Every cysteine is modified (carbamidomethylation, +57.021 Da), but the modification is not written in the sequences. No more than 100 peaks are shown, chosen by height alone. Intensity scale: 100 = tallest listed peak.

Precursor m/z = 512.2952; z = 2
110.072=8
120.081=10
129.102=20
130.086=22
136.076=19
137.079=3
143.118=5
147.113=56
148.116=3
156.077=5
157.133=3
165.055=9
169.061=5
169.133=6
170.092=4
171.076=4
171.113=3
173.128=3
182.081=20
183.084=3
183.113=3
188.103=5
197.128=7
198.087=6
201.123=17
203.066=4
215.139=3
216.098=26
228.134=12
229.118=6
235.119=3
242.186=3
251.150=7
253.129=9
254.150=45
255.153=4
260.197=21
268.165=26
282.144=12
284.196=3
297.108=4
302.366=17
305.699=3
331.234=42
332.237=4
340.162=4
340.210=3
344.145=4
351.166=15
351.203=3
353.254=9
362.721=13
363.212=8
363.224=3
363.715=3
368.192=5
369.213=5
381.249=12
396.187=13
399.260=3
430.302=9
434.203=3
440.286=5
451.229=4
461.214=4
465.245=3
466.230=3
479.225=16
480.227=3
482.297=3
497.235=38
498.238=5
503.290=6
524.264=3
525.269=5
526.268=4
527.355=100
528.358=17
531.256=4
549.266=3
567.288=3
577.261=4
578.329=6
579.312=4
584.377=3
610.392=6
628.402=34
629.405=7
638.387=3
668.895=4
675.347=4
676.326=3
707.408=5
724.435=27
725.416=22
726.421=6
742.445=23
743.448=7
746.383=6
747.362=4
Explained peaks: y(1) = 147.113 | y(2) = 260.197 | y(3) = 331.234 | y(4) = 430.302 | y(5) = 527.355 | y(6) = 628.402 | y(7) = 742.445 | b(2) = 169.061 | b(3) = 282.144 | b(4) = 396.187 | b(5) = 497.235 | y(1)-H2O = 129.102 | y(1)-NH3 = 130.086 | y(2)-H2O = 242.186 | y(6)-H2O = 610.392 | y(6)-H2O++ = 305.699 | y(7)-H2O = 724.435 | y(7)-NH3 = 725.416 | y(7)-H2O++ = 362.721 | y(7)-NH3++ = 363.212 | b(5)-H2O = 479.225 | b(6)-NH3 = 577.261 | b(7)-H2O = 675.347 | b(7)-NH3 = 676.326 | b(8)-H2O = 746.383 | b(8)-NH3 = 747.362 | a(3) = 254.150 | a(4) = 368.192 | p-H2O++ = 503.290 | int GI-CO = 143.118 | int PV-CO = 169.133 | int GI = 171.113 | int NT-CO = 188.103 | int PV = 197.128 | int NT-H2O = 198.087 | int NT = 216.098 | int IN = 228.134 | int PVA = 268.165 | int VAL = 284.196 | int TPVA = 369.213 | int PVAL = 381.249 | y(1) 13C = 148.116 | a(3) 13C = 255.153 | y(3) 13C = 332.237 | y(7)-H2O++ 13C = 363.224 | y(7)-NH3++ 13C = 363.715 | b(5)-H2O 13C = 480.227 | b(5) 13C = 498.238 | y(5) 13C = 528.358 | y(6) 13C = 629.405 | y(7)-NH3 13C = 726.421 | y(7) 13C = 743.448
Sequence: (pyro)-QGINTPVALK
Confidence: secure, 99%
Lower-ranked matches: none
Modifications: cyclisation to pyroglutamate on the N-terminus
Molecular formula: C46H78N12O14
Precursor error: -0.2 ppm
Share of listed intensity explained: 73%
Bond coverage: 8 of 9
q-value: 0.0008
Observed mass: 1022.576 Da
Order not fixed by the main ion series: Q1-G2

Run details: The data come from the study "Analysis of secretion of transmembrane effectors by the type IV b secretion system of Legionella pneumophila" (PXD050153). The biological material was derived from Legionella pneumophila. Digestion was done with trypsin. Instrument = Q Exactive; fragmentation = HCD.